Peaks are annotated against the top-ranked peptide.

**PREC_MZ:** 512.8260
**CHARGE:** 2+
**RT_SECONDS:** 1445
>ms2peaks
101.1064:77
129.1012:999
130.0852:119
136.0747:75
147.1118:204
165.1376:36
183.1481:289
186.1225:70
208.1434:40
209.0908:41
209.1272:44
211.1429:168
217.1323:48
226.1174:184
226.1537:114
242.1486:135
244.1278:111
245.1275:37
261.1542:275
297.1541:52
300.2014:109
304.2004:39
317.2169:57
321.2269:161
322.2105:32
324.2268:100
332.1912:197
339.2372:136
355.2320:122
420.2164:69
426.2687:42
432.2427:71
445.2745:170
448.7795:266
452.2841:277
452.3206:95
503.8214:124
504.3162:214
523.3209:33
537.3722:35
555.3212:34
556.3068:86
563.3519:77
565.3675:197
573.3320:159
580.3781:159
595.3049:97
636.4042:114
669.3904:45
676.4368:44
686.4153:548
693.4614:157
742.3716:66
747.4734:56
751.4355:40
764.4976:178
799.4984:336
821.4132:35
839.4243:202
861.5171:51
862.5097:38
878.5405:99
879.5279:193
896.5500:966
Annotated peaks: 147.1118 is y1 +K; 261.1542 is y2 +N; 332.1912 is y3 +A; 445.2745 is y4 +I; 573.3320 is y5 +Q; 686.4153 is y6 +L; 799.4984 is y7 +I; 896.5500 is y8 +P; 448.7795 is y8++; 226.1537 is b2 +KP; 339.2372 is b3 +I; 452.3206 is b4 +L; 580.3781 is b5 +Q; 693.4614 is b6 +I; 764.4976 is b7 +A; 878.5405 is b8 +N; 129.1012 is y1-H2O; 130.0852 is y1-NH3; 244.1278 is y2-NH3; 556.3068 is y5-NH3; 669.3904 is y6-NH3; 879.5279 is y8-NH3; 208.1434 is b2-H2O; 209.1272 is b2-NH3; 321.2269 is b3-H2O; 322.2105 is b3-NH3; 563.3519 is b5-NH3; 676.4368 is b6-NH3; 747.4734 is b7-NH3; 861.5171 is b8-NH3; 101.1064 is a1; 503.8214 is prec-H2O++; 504.3162 is prec-NH3++; 183.1481 is int PI-CO; 211.1429 is int PI; 242.1486 is int LQ; 324.2268 is int PIL; 355.2320 is int ILQ; 426.2687 is int LQIA; 452.2841 is int PILQ; 565.3675 is int PILQI; 636.4042 is int PILQIA
Best candidate: KPILQIANK [99%]
Formula: C47H85N13O12
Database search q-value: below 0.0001
From protein: Transcriptional regulator, AsnC family (Fjoh_0557, A5FMH0)
Location: 27-35
Organism: Flavobacterium johnsoniae
Measured neutral mass: 1023.637 Da

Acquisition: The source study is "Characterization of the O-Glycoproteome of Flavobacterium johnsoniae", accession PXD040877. Sample source (organism): Flavobacterium johnsoniae UW101. The digesting enzyme was trypsin. Note that the instrument was Orbitrap Fusion Lumos.